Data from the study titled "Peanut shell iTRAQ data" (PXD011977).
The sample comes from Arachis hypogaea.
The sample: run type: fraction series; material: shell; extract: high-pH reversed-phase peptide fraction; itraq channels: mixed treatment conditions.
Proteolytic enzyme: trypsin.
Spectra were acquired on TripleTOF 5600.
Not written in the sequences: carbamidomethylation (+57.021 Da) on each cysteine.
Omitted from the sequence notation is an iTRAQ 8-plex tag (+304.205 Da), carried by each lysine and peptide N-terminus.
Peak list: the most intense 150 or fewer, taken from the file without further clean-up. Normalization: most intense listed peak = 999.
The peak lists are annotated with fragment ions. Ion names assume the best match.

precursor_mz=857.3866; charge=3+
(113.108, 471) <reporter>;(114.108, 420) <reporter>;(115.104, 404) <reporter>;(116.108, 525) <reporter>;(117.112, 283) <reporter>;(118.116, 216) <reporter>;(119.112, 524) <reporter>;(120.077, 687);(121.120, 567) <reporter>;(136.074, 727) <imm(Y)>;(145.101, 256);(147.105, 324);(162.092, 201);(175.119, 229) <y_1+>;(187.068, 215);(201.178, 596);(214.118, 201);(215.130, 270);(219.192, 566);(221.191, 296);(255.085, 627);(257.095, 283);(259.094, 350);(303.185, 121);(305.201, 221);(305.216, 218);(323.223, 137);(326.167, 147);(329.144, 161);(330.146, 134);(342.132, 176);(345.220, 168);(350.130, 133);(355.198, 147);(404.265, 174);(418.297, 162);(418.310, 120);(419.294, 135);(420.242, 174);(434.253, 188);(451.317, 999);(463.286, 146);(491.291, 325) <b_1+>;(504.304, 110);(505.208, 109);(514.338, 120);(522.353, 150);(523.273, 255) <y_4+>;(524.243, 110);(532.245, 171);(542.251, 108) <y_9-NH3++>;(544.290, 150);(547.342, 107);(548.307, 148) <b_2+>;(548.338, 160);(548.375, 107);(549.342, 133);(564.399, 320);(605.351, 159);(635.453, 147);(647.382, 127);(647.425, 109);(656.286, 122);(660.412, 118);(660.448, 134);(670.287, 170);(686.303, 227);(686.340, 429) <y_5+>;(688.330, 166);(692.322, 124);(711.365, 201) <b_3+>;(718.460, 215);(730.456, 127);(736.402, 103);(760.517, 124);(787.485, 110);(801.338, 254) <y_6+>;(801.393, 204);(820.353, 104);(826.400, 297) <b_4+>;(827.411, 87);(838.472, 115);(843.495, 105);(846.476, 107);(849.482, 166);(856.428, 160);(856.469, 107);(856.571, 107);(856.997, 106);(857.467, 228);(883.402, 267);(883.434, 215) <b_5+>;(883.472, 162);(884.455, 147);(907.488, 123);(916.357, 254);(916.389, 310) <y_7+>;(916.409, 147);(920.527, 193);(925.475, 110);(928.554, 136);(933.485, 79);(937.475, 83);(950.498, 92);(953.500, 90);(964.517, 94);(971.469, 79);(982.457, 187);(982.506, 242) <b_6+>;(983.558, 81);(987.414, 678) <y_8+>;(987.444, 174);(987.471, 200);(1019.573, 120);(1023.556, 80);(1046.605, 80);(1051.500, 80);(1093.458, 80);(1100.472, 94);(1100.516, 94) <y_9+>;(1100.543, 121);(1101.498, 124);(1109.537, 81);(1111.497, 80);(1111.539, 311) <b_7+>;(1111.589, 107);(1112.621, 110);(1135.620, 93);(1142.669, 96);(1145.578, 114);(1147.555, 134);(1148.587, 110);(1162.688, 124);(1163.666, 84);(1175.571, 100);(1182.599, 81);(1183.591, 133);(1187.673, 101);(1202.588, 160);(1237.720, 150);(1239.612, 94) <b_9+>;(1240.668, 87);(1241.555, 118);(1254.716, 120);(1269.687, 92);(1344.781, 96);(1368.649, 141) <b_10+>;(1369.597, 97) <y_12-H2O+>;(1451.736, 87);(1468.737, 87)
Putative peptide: WGYN(deam)GVEAGETLADDYFNSR picked at isotope +1
Conf.: 90%
Chemical formula: C107[13C]7H161N28[15N]O39 | Calculated mass: 2568.1712 Da | Source protein: Aspergillus nuclease S1 (Ahy_B03g063310, A0A444ZXD9) | Residues: 277-296 | Organism: Arachis hypogaea | Residues the ladder does not order: A8-G9, F17-S19